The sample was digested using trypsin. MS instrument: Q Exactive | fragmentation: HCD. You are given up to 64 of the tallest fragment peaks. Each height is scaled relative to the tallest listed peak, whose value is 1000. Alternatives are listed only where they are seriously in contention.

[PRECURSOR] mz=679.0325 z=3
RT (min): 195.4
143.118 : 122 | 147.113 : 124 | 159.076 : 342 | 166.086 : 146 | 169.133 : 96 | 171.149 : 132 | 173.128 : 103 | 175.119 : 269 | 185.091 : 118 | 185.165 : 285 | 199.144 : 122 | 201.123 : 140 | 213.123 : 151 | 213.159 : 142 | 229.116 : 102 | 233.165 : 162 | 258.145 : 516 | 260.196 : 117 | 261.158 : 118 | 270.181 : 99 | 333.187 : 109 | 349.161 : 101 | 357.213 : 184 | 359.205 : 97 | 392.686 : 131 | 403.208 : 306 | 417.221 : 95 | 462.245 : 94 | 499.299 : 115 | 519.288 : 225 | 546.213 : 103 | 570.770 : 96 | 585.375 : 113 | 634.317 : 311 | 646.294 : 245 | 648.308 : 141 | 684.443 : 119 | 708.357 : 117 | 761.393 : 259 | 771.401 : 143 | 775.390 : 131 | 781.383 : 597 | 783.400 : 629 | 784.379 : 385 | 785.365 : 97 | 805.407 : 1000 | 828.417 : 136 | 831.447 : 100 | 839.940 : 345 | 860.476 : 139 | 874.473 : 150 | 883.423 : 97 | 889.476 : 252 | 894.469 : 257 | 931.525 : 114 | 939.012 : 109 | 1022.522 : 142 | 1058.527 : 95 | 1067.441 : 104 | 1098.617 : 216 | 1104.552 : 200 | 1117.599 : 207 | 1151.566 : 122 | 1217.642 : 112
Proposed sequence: SAVVLPNHLDAIPGFDELK
Reliability: 99%
Lower-ranked matches: none
PTMs: none
Chemical formula: C93H147N23O28
Theoretical neutral mass: 2034.0786 Da
Intensity explained: 48%
Bonds covered: 11 of 18
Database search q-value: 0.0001
Assignments: y1 = 147.113; b2 = 159.076; VV-CO internal = 171.149; VL-CO internal = 185.165; VV internal = 199.144; LD-CO internal = 201.123; VL internal = 213.159; LD internal = 229.116; b3 = 258.145; y2 = 260.196; AVV internal = 270.181; PNH internal = 349.161; b4 = 357.213; y7++ = 403.208; LPNH internal = 462.245; PNHLDA internal = 648.308; y6 = 708.357; y14++ = 783.400; y7 = 805.407; y15++ = 839.940; y16++ = 889.476; y17++ = 939.012; y10 = 1104.552; b11 = 1117.599; y11 = 1217.642